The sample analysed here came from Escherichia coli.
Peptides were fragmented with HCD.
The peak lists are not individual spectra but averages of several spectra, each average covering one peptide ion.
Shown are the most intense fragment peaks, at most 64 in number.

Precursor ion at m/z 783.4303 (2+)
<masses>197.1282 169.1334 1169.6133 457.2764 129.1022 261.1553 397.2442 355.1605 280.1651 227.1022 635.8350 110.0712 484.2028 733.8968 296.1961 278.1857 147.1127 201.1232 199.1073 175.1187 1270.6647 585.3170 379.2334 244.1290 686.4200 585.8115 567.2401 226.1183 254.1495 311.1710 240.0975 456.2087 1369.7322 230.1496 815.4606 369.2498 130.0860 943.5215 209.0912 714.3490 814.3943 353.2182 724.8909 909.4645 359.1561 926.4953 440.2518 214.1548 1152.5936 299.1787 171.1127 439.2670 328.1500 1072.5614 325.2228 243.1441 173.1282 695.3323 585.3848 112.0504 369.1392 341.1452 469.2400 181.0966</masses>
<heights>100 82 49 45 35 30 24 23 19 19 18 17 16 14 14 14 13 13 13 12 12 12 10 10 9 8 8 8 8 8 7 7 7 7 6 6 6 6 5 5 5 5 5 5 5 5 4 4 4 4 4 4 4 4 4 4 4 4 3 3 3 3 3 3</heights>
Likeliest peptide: VPVTPEQETKPVNK (confidence 0.99)
Chemical formula: C69H116N18O23
Theoretical neutral mass: 1564.8461 Da
Explained intensity: 85%
Peak assignments:
197.1282,b2
169.1334,a2
1169.6133,y10
457.2764,y4
129.1022,y1-H2O
261.1553,y2
397.2442,b4
355.1605,int. PEQ
227.1022,int. PE
635.8350,y11 2+
484.2028,int. PEQE
733.8968,y13 2+
296.1961,b3
278.1857,b3-H2O
147.1127,y1
201.1232,int. VT
199.1073,int. TP
1270.6647,y11
585.3170,y10 2+
379.2334,b4-H2O
244.1290,y2-NH3
686.4200,y6
585.8115,y10 2+ 13C
311.1710,int. PVN
456.2087,int. TPEQ
1369.7322,y12
230.1496,int. TK
815.4606,y7
369.2498,a4
130.0860,y1-NH3
943.5215,y8
209.0912,int. PE-H2O
724.8909,y13-H2O 2+
359.1561,int. QET
926.4953,y8-NH3
440.2518,y4-NH3
1152.5936,y10-NH3
171.1127,int. TP-CO
439.2670,y4-H2O
328.1500,int. TPE
1072.5614,y9
325.2228,int. KPV
243.1441,y2-H2O
173.1282,int. VT-CO
341.1452,int. QET-H2O
181.0966,int. TP-H2O